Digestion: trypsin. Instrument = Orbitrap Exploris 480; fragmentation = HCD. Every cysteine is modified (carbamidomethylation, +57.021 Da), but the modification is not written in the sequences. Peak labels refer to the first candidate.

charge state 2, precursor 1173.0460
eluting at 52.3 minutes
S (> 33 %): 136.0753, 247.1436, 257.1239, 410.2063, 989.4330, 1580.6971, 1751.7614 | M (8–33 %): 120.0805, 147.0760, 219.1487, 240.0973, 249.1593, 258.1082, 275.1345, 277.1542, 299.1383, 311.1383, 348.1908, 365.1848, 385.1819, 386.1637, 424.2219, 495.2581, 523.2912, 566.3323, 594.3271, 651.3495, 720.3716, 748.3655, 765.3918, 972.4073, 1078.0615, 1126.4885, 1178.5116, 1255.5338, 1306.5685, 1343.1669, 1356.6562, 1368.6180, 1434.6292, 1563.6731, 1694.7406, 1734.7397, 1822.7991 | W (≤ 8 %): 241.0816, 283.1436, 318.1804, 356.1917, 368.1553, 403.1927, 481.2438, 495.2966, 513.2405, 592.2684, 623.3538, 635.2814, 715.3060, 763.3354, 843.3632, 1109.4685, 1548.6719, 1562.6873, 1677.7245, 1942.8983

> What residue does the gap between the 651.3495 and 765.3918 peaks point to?
The spacing comes out at 114.0423. That corresponds to asparagine (N), residue mass 114.0429.

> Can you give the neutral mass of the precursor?
In daltons, 2344.077, from (m/z − 1.00728) × 2.

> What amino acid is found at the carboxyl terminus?
Glutamine [Q].

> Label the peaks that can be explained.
{"y1": 147.0760, "y2": 275.1345, "y3": 403.1927, "y6": 763.3354, "y8": 989.4330, "y9": 1126.4885, "y10": 1255.5338, "y11": 1368.6180, "y13": 1580.6971, "y14": 1694.7406, "y15": 1751.7614, "y16": 1822.7991, "b2": 247.1436, "b3": 410.2063, "b4": 523.2912, "b5": 594.3271, "b6": 651.3495, "b7": 765.3918, "b12": 1356.6562, "b17": 1942.8983, "y2-H2O": 257.1239, "y2-NH3": 258.1082, "y3-H2O": 385.1819, "y3-NH3": 386.1637, "y4-H2O": 513.2405, "y8-NH3": 972.4073, "y9-NH3": 1109.4685, "y13-H2O": 1562.6873, "y13-NH3": 1563.6731, "y14-NH3": 1677.7245, "y15-NH3": 1734.7397, "b7-NH3": 748.3655, "a2": 219.1487, "a4": 495.2966, "a5": 566.3323, "a6": 623.3538, "internal-YL-CO": 249.1593, "internal-YL": 277.1542, "internal-FY-CO": 283.1436, "internal-FY": 311.1383, "internal-YLA": 348.1908, "internal-LAGN": 356.1917, "internal-FYL": 424.2219, "internal-FYLA": 495.2581, "internal-PDIEH": 592.2684, "internal-PETMQQ": 715.3060, "F immonium": 120.0805, "Y immonium": 136.0753}

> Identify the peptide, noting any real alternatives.
#1 VFYLAGNPDIEHPETMQQQQ 99%

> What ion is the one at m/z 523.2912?
You are looking at b4 at m/z 523.2912, which corresponds to the first 4 residues (VFYL), charge 1+.